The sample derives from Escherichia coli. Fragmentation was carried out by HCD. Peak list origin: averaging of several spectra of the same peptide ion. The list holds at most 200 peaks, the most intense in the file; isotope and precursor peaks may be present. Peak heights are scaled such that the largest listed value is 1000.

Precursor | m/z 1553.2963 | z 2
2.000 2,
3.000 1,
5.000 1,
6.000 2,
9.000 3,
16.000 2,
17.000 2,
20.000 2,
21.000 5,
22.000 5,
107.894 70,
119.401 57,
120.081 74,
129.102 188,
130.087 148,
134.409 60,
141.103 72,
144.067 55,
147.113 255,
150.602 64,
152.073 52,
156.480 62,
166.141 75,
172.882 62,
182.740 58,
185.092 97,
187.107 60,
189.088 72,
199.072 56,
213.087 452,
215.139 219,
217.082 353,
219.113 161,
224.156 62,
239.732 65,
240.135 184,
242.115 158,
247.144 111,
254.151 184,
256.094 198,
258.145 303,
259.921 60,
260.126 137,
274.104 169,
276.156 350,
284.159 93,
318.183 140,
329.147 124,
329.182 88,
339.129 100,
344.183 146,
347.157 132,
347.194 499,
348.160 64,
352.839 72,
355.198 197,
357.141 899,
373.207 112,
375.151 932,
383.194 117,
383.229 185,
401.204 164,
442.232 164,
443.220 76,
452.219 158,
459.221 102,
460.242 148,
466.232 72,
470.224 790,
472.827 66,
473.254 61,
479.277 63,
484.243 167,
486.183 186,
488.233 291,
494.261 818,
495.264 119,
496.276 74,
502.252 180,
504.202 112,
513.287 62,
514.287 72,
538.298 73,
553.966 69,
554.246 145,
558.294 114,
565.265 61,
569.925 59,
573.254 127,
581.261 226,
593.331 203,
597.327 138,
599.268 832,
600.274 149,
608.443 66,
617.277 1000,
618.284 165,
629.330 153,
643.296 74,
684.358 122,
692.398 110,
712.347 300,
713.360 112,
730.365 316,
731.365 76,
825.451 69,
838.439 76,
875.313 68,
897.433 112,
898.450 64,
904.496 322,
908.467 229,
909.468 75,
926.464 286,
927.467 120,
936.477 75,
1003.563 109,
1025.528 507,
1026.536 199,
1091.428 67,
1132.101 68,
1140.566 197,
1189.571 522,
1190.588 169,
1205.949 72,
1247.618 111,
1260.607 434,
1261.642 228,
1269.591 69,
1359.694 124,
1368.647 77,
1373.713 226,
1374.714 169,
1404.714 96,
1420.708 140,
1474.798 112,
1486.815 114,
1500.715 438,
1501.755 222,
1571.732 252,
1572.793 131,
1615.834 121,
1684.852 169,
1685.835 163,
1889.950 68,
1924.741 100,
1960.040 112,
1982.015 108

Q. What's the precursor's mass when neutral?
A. M = (m/z − 1.00728) × 2 = 3104.578 Da.

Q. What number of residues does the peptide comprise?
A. It contains 29 residues.

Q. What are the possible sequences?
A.
1. DTGTIEIIAPLSGEIVNIEDVPDVVFAEK, carrying a sodium ion in place of a proton (+21.982 Da) at an undetermined site, 0.99

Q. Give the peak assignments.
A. 147.113 = y1 | 276.156 = y2 | 347.194 = y3 | 494.261 = y4 | 593.331 = y5 | 692.398 = y6 | 904.496 = y8 | 1003.563 = y9 | 1247.618 = y11 | 1982.015 = y18 | 1132.101 = y21++ | 217.082 = b2 | 274.104 = b3 | 375.151 = b4 | 488.233 = b5 | 617.277 = b6 | 730.365 = b7 | 129.102 = y1-H2O | 130.087 = y1-NH3 | 258.145 = y2-H2O | 329.182 = y3-H2O | 199.072 = b2-H2O | 256.094 = b3-H2O | 357.141 = b4-H2O | 470.224 = b5-H2O | 599.268 = b6-H2O | 712.347 = b7-H2O | 825.451 = b8-H2O | 189.088 = a2 | 347.157 = a4 | 460.242 = a5 | 185.092 = internal PD-CO | 213.087 = internal PD | 215.139 = internal TI | 219.113 = internal FA | 242.115 = internal TGT-H2O | 247.144 = internal VF | 260.126 = internal TGT | 318.183 = internal VFA | 344.183 = internal TIE | 348.160 = internal FAE | 355.198 = internal PLSG | 373.207 = internal TGTI | 401.204 = internal GTIE | 558.294 = internal PDVVF | 629.330 = internal PDVVFA | 120.081 = imm. F | 495.264 = y4 iso1 | 496.276 = y4 iso2 | 600.274 = b6-H2O iso1 | 618.284 = b6 iso1 | 713.360 = b7-H2O iso1 | 731.365 = b7 iso1

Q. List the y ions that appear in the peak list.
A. y1, y2, y3, y4, y5, y6, y8, y9, y11, y18 and y21.

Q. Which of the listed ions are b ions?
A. b2, b3, b4, b5, b6 and b7.